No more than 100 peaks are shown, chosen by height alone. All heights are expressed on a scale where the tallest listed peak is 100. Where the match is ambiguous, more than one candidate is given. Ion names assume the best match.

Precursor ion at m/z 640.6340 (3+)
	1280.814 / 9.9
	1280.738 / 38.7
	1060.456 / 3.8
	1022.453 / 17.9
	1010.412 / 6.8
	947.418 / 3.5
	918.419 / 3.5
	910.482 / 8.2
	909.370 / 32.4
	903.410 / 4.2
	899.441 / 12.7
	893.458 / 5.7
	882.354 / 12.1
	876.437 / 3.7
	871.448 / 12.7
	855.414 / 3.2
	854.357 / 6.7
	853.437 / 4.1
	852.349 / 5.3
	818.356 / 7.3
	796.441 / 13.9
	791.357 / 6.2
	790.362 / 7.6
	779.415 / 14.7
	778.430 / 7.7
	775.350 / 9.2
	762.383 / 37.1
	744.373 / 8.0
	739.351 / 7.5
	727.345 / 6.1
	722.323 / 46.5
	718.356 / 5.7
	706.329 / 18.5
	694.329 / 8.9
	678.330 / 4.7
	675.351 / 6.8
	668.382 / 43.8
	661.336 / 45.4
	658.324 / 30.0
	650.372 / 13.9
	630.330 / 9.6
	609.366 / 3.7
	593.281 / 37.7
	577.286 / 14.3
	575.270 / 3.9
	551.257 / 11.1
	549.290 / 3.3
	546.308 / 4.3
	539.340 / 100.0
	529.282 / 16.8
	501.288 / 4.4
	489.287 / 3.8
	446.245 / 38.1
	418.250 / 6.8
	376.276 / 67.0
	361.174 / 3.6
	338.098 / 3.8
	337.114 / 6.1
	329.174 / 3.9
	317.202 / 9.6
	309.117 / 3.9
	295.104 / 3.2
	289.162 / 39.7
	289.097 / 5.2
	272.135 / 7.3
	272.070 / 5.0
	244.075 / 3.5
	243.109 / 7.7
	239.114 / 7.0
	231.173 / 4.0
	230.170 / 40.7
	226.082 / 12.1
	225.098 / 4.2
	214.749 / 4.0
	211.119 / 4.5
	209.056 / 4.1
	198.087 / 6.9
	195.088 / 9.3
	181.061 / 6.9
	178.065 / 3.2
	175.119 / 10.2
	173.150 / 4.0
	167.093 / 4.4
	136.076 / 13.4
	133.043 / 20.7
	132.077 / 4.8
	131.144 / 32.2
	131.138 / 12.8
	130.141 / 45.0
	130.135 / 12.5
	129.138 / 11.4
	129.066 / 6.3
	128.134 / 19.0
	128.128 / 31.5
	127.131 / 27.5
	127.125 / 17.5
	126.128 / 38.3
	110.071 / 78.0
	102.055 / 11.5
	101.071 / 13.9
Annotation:
immonium Q: 101.071
immonium E: 102.055
reporter ion: 126.128
reporter ion: 127.125
reporter ion: 127.131
reporter ion: 128.128
reporter ion: 128.134
reporter ion: 129.138
reporter ion: 130.135
reporter ion: 130.141
reporter ion: 131.138
reporter ion: 131.144
immonium C(cam): 133.043
immonium Y: 136.076
intact tag: 230.170
intact tag 13C: 231.173
b1: 317.202
y1: 376.276
a2: 418.250
b2: 446.245
b3-CH4SO: 529.282
y2: 539.340
b3-H2O: 575.270
b3: 593.281
y3-H2O: 650.372
b4-CH4SO: 658.324
y3: 668.382
a4: 694.329
b4: 722.323
y4-H2O: 778.430
y4-NH3: 779.415
y4: 796.441
b5-CH4SO: 818.356
a5: 854.357
b5: 882.354
y5-NH3: 893.458
y5: 910.482
b6: 1010.412
b7-CH4SO: 1060.456
ID: (tmt)-SEM(ox)EC(cam)QNQEYK(tmt) 0.99
Molecular formula: C73[13C]8H128N18[15N]2O29S2
Theoretical neutral mass: 1918.8807 Da
Matched intensity: 58%
Residues the ladder does not order: none

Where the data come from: Source organism: Homo sapiens. The sample: material: esophageal biopsy; multiplexed: Barrett's esophagus, paired adjacent normal and non-Barrett's control biopsies. The sample was digested using trypsin. Spectra were acquired on Q Exactive HF-X. Fragment m/z values are singly charged equivalents where a charge could be assigned, and as recorded otherwise.